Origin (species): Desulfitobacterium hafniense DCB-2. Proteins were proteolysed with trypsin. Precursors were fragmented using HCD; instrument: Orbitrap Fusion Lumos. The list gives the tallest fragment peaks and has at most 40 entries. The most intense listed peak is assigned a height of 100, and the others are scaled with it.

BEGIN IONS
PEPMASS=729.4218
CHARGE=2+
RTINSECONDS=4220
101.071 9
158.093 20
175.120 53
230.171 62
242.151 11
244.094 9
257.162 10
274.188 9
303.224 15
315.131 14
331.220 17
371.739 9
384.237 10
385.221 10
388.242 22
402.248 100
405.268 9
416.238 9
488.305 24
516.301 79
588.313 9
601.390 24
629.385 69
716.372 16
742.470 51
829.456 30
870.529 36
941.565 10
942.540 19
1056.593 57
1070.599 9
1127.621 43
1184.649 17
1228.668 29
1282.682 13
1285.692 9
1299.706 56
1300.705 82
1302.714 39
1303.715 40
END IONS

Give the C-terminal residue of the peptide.
The residue is arginine (R).

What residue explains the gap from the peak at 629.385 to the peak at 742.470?
A gap of 113.085 fits leucine or isoleucine (L/I), residue mass 113.084.

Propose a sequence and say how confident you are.
[TMT6plex]-TGQILQADQVR
Estimated confidence: 99%
Other possibilities: none

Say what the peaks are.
{"101.071": "imm Q", "158.093": "y1-NH3", "175.120": "y1", "230.171": "intact tag", "242.151": "internal QI", "244.094": "internal DQ", "257.162": "y2-NH3", "274.188": "y2", "303.224": "a1", "315.131": "internal QAD", "331.220": "b1", "384.237": "y3-H2O", "385.221": "y3-NH3", "388.242": "b2", "402.248": "y3", "488.305": "a3", "516.301": "b3", "588.313": "y5", "601.390": "a4", "629.385": "b4", "716.372": "y6", "742.470": "b5", "829.456": "y7", "870.529": "b6", "941.565": "b7", "942.540": "y8", "1056.593": "b8", "1070.599": "y9", "1127.621": "y10", "1184.649": "b9"}

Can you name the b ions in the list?
b1, b2, b3, b4, b5, b6, b7, b8 and b9.

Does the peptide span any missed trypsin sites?
No missed cleavages.

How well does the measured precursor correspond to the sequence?
Theoretical m/z 729.4173; mass error +6.1 ppm.